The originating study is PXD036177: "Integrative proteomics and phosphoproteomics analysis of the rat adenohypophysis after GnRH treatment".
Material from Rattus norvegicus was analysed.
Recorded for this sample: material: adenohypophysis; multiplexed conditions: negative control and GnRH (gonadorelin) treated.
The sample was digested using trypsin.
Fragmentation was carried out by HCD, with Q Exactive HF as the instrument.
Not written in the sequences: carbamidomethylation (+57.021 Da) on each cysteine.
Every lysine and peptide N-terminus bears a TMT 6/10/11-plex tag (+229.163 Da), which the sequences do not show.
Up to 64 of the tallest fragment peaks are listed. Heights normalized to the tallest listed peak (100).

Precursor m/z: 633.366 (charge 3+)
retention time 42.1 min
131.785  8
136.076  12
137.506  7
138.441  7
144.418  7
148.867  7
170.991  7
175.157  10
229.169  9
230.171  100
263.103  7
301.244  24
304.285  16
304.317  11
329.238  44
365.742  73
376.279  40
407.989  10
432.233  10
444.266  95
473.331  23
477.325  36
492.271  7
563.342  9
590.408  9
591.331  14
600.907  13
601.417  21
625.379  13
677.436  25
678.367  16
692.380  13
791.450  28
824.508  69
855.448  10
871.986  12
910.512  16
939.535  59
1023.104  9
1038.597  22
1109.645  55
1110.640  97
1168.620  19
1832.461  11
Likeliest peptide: SDFIYVVDTRPK 0.99
PTMs: only the fixed ones | Monoisotopic mass: 1897.0715 Da | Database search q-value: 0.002 | Species: Rattus norvegicus | Stretches of unproven order: F3-I4, V6-D8, T9-R10
Peak identities:
136.076	imm(Y)
230.171	intact tag
365.742	y4++
376.279	y1
432.233	b2
473.331	y2
692.380	b4
791.450	y11++
855.448	b5
1168.620	b8